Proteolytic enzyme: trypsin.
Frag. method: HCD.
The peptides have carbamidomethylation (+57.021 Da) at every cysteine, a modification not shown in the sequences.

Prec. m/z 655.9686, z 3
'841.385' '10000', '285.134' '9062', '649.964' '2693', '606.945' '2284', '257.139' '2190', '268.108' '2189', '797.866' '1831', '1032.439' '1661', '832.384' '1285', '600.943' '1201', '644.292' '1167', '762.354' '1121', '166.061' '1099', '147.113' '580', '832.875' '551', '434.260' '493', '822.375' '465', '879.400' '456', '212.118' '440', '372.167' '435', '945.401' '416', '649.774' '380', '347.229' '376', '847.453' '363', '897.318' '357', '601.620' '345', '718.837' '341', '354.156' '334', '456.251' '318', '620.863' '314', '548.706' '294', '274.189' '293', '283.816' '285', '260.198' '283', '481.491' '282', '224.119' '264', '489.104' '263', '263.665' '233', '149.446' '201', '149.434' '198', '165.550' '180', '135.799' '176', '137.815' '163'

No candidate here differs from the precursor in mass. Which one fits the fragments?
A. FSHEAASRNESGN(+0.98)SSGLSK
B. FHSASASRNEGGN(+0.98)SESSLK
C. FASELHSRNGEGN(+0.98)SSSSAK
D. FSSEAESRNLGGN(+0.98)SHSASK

Option B: FHSASASRNEGGN(+0.98)SESSLK. Number of matched b and y ions: 4 for A, 12 for B, 1 for C and 1 for D.

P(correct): 98%
Peak annotations:
m/z 147.11: y1 +K
m/z 260.20: y2 +L
m/z 347.23: y3 +S
m/z 434.26: y4 +S
m/z 822.38: y8
m/z 879.40: y9 +G
m/z 718.84: y14++
m/z 762.35: y15++ +S
m/z 797.87: y16++ +A
m/z 841.39: y17++ +S
m/z 606.95: y18+++ +H
m/z 285.13: b2 +FH
m/z 372.17: b3 +S
m/z 832.38: y17-H2O++
m/z 832.88: y17-NH3++
m/z 354.16: b3-H2O
m/z 649.77: b13-H2O++
m/z 257.14: a2
m/z 649.96: prec-H2O+++